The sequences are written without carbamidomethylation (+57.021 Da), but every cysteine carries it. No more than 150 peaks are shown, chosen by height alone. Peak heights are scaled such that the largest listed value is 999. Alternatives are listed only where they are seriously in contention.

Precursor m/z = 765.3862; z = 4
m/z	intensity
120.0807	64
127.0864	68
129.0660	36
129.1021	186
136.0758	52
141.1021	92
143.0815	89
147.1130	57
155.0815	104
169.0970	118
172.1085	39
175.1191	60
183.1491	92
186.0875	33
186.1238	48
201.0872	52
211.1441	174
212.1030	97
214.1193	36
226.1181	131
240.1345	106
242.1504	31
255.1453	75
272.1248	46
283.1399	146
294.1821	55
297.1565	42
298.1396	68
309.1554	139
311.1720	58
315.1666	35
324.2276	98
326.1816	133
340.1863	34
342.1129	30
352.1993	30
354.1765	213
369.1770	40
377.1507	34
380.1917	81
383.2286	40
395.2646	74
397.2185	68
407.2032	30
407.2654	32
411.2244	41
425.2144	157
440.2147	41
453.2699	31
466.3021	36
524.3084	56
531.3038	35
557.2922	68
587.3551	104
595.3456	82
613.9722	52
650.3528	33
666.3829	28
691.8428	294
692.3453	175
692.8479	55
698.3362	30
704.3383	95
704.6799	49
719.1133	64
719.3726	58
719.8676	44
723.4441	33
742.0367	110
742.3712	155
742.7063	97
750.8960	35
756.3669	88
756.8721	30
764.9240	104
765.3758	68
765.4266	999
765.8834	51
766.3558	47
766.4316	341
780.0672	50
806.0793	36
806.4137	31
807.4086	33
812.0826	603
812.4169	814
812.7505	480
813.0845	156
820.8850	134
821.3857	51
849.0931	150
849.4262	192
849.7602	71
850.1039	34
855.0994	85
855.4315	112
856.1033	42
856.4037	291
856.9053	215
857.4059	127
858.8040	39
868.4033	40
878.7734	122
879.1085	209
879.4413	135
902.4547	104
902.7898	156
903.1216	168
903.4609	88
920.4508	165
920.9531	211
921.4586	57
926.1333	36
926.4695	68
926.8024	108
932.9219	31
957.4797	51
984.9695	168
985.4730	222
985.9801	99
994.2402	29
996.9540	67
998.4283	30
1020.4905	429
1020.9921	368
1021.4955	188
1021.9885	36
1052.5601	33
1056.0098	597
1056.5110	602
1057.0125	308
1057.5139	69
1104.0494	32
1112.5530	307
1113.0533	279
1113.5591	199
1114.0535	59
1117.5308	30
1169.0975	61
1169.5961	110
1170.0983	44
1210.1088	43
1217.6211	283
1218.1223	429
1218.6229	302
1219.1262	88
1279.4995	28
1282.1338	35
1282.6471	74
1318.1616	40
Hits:
* AGGPAAAEPLLAAEKAEEPGDRPAEEWLGR (confidence 99%)
Modifications: none; Chemical formula: C133H208N38O45; Explained intensity: 77%; Taxon: Homo sapiens; Residues whose order the peaks leave open: A1-G2, P19-D21, P23-E26, W27-G29
Ion assignments: int. GP-CO 127.0864, b2 129.0660, int. PA-CO 141.1021, int. AA 143.0815, int. GP 155.0815, int. PA 169.0970, y1 175.1191, int. PL-CO 183.1491, b3 186.0875, int. AE 201.0872, int. PL 211.1441, int. GGP 212.1030, int. AAA 214.1193, int. GPA 226.1181, int. PAA 240.1345, a4 255.1453, int. AAE 272.1248, b4 283.1399, int. GPAA 297.1565, int. AEP 298.1396, int. PAAA 311.1720, int. PLL 324.2276, a5 326.1816, int. EPL 340.1863, b5 354.1765, int. AAEP 369.1770, int. PLLA 395.2646, a6 397.2185, b6-H2O 407.2032, int. AEPL 411.2244, b6 425.2144, int. PAAAE 440.2147, int. EPLL 453.2699, int. PLLAA 466.3021, y4 531.3038, y9²⁺ 557.2922, int. PLLAAE 595.3456, y16³⁺ 613.9722, y12²⁺ 691.8428, y12²⁺+i 692.3453, y12²⁺+2i 692.8479, y19³⁺ 704.3383, y27⁴⁺ 719.1133, y20³⁺ 742.0367, y20³⁺+i 742.3712, y20³⁺+2i 742.7063, y13²⁺ 756.3669, y13²⁺+i 756.8721, y22³⁺ 812.0826, y22³⁺+i 812.4169, y22³⁺+2i 812.7505, y22³⁺+3i 813.0845, y14²⁺ 820.8850, y14²⁺+i 821.3857, y23³⁺ 855.0994, y23³⁺+i 855.4315, y15²⁺ 856.4037, y15²⁺+i 856.9053, y15²⁺+2i 857.4059, y24³⁺ 878.7734, y24³⁺+i 879.1085, y24³⁺+2i 879.4413, y25³⁺ 902.4547, y25³⁺+i 902.7898, y25³⁺+2i 903.1216, y25³⁺+3i 903.4609, y16²⁺ 920.4508, y16²⁺+i 920.9531, y16²⁺+2i 921.4586, y26³⁺ 926.1333, y26³⁺+i 926.4695, y26³⁺+2i 926.8024, y8 957.4797, y17²⁺ 984.9695, y17²⁺+i 985.4730, y17²⁺+2i 985.9801, y18²⁺ 1020.4905, y18²⁺+i 1020.9921, y18²⁺+2i 1021.4955, y18²⁺+3i 1021.9885, y19²⁺ 1056.0098, y19²⁺+i 1056.5110, y19²⁺+2i 1057.0125, y19²⁺+3i 1057.5139, y20²⁺ 1112.5530, y20²⁺+i 1113.0533, y20²⁺+2i 1113.5591, y20²⁺+3i 1114.0535, y21²⁺ 1169.0975, y21²⁺+i 1169.5961, y21²⁺+2i 1170.0983, y22²⁺ 1217.6211, y22²⁺+i 1218.1223, y22²⁺+2i 1218.6229, y22²⁺+3i 1219.1262, y23²⁺ 1282.1338

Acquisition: Organism: Homo sapiens. Digestion: trypsin. Note that fragmentation was by HCD.